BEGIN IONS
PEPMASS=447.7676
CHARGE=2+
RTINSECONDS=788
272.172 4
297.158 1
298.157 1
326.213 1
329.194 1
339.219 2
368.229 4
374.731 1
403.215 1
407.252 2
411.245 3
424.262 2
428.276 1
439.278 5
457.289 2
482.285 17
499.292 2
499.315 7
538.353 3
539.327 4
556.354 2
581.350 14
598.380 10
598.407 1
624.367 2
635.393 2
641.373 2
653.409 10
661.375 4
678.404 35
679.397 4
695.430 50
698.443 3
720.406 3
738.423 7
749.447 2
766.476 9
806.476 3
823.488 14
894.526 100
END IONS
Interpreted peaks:
* 272.172 = y2 +PR
* 428.276 = y3 +R
* 499.315 = y4 +A
* 598.380 = y5 +V
* 695.430 = y6 +P
* 766.476 = y7 +A
* 823.488 = y8 +G
* 297.158 = b4
* 720.406 = b8
* 411.245 = y3-NH3
* 482.285 = y4-NH3
* 581.350 = y5-NH3
* 678.404 = y6-NH3
* 749.447 = y7-NH3
* 806.476 = y8-NH3
* 894.526 = precursor
Call: AGAPVARPR
Conf.: 99%
Alternative assignments: none found
Elemental formula: C38H67N15O10
Precursor error: +1.2 ppm
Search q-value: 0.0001
From protein: Uncharacterized protein (CCNA_00636, A0A0H3C692)
Observed mass: 893.521 Da
Order taken from the database: none

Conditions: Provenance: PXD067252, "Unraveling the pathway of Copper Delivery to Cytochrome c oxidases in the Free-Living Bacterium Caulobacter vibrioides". The sample is from Caulobacter vibrioides NA1000. Conditions of this sample: strain: NA1000; material: whole cells. Protein digestion was performed with trypsin. For these measurements the instrument was timsTOF Pro.